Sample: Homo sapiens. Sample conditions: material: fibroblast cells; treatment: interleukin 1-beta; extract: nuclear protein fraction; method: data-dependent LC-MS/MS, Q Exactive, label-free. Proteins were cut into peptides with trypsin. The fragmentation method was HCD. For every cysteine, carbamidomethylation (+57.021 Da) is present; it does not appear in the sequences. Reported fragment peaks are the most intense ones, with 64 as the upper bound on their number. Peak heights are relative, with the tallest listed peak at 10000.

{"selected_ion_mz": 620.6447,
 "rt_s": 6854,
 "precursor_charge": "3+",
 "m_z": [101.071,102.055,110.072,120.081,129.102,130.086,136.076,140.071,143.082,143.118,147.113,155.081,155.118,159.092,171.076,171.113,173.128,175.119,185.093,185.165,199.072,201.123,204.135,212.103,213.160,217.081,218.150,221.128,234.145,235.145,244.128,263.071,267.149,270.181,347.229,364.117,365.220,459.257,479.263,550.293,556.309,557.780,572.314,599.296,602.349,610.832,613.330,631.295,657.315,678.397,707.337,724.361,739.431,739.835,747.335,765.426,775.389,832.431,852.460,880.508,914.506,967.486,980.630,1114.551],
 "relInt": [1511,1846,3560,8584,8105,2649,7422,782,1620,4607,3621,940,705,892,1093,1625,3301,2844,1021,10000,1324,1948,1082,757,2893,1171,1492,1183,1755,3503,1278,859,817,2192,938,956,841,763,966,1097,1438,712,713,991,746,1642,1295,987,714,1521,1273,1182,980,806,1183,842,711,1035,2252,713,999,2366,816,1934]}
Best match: VLGITDM(ox)FDSSKANFAK (99%)
Mods: oxidation on M7 | Formula: C82H130N20O27S | Calculated mass: 1858.9135 Da | Bonds covered: 13 of 16 | Protein: Glia-derived nexin (SERPINE2, P07093) | Observed mass: 1858.912 Da | Order taken from the database: V1-L2, I4-D6
Ion assignments: 120.08: immonium F; 129.10: y1-H2O; 130.09: y1-NH3; 147.11: y1; 185.17: a2; 201.12: y2-NH3; 213.16: b2; 218.15: y2; 270.18: b3; 364.12: internal TDM(ox); 365.22: y3; 479.26: y4; 550.29: y5; 557.78: y10^2; 599.30: y11-CH4SO^2; 631.30: y11^2; 678.40: y6; 765.43: y7; 852.46: y8; 967.49: y9; 1114.55: y10